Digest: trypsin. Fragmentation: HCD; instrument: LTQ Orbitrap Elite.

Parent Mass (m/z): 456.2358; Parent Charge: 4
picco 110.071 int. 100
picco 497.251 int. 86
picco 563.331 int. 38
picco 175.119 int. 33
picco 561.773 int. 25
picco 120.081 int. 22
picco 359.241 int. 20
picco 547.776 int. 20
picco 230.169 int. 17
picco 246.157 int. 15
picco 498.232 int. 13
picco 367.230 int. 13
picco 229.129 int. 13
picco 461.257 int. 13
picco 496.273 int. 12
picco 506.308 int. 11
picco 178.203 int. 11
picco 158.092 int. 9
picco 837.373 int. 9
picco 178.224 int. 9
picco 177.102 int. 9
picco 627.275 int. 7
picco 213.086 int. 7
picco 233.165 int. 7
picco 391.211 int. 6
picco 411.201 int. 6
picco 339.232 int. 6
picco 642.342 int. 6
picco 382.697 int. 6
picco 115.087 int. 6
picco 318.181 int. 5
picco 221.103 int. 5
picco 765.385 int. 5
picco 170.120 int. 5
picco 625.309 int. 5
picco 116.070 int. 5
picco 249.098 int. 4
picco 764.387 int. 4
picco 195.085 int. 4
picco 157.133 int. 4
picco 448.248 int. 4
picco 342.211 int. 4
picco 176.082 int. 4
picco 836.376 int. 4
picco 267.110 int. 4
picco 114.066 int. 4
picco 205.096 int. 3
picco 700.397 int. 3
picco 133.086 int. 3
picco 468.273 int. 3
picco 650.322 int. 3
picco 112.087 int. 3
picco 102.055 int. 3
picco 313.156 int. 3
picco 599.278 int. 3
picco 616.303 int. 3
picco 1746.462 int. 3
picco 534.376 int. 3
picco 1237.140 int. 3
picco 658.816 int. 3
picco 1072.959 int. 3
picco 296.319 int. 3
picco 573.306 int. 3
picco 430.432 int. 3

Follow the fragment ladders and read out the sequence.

Precursor at m/z 456.2358 and 4+, hence neutral mass 1820.914 Da.

Series: y; read from: C-terminus; start: water plus a proton (19.018):
y1 175.119: +156.101 = R
y2 246.157: +71.038 = A
y3 359.241: +113.084 = L/I
y4 506.308: +147.067 = F
y5 563.331: +57.023 = G
y6 700.397: +137.066 = H
From the last y ion up to MH+: 1121.52 = a stretch that the mass alone does not identify

b series | from N-terminus | start H+ (1.007):
b1 367.230: +366.223 = H with the terminal +229.16
b2 496.273: +129.043 = E
b3 625.309: +129.036 = E

Given the precursor mass, the b ion at 625.309 and the y ion at 700.397 break bonds that are 497.22 apart: a stretch that the mass alone does not identify

Reading, N- to C-terminus: (tmt)-HEE{497.22}HGFLAR (unresolved stretches are given as masses). Any L could be I.

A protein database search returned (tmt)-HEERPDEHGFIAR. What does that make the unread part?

497.22 = RPDE (calculated 497.223)
The peptide's calculated mass is 1820.912 Da.

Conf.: firm
What each peak is: 110.071 = imm. H, 497.251 = b6²⁺, 563.331 = y5, 175.119 = y1, 561.773 = b7²⁺, 120.081 = imm. F, 359.241 = y3, 230.169 = whole tag, 246.157 = y2, 498.232 = internal ERPD, 367.230 = b1, 229.129 = y2-NH3, 496.273 = b2, 506.308 = y4, 158.092 = y1-NH3, 177.102 = internal GF-CO, 213.086 = internal PD, 391.211 = b4²⁺, 339.232 = a1, 382.697 = b4-NH3²⁺, 318.181 = internal GFI, 625.309 = b3, 249.098 = internal EH-H2O, 764.387 = b4-NH3, 342.211 = y3-NH3, 267.110 = internal EH, 205.096 = internal GF, 700.397 = y6, 468.273 = a2, 112.087 = imm. R-NH3, 102.055 = imm. E, 658.816 = b9²⁺